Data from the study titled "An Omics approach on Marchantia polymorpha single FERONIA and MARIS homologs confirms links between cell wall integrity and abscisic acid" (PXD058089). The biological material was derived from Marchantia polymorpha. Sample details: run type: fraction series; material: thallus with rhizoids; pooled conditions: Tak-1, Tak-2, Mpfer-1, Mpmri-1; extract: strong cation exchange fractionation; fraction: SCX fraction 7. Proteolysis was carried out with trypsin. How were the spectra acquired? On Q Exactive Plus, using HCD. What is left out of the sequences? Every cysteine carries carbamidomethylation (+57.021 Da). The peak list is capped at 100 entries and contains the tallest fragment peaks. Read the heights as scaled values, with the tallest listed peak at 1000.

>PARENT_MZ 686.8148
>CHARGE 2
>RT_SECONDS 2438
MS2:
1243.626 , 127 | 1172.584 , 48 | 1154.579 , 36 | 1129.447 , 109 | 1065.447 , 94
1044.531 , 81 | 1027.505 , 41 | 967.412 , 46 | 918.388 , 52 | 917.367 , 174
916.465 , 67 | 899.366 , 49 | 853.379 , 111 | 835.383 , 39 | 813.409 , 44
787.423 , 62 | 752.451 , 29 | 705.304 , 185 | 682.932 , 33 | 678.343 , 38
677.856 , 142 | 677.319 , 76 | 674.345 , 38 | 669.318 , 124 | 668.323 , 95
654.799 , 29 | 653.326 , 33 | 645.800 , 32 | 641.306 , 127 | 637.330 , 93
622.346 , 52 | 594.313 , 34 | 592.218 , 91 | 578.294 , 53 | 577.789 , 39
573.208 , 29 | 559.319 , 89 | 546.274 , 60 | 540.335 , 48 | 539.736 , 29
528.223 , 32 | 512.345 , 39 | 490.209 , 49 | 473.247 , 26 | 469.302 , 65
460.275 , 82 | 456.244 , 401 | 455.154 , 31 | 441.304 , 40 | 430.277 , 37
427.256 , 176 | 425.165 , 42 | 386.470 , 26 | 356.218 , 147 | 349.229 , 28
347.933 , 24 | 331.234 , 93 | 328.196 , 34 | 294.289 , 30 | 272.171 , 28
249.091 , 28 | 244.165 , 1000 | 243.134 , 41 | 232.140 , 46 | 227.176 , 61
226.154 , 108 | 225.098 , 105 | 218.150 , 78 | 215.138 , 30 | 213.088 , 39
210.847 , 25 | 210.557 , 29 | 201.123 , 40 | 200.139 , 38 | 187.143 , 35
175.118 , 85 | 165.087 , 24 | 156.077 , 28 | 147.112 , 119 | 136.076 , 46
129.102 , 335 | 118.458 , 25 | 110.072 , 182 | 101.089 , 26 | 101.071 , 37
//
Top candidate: HSM[Oxidation]GYIPDPDPK (99%)
Formula: C60H89N15O20S | Monoisotopic mass: 1371.6129 Da | Precursor error: +1.6 ppm | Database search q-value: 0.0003 | Protein match: rhamnogalacturonan endolyase (AXG93_731s1120, A0A176VNS9) | Residues: 500-511 | Taxon: Marchantia polymorpha | Precursor neutral mass: 1371.615 Da | Order not fixed by the main ion series: H1-S2, M3-Y5, P7-D8, P9-D10
Assignments:
- 110.072: imm. H
- 129.102: y1-H2O
- 136.076: imm. Y
- 147.112: y1
- 225.098: b2
- 226.154: y2-H2O
- 244.165: y2
- 425.165: internal PDPD
- 456.244: y4
- 528.223: b5-CH4SO
- 592.218: b5
- 641.306: b6-CH4SO
- 668.323: y6
- 705.304: b6
- 853.379: b8-CH4SO
- 899.366: b8-H2O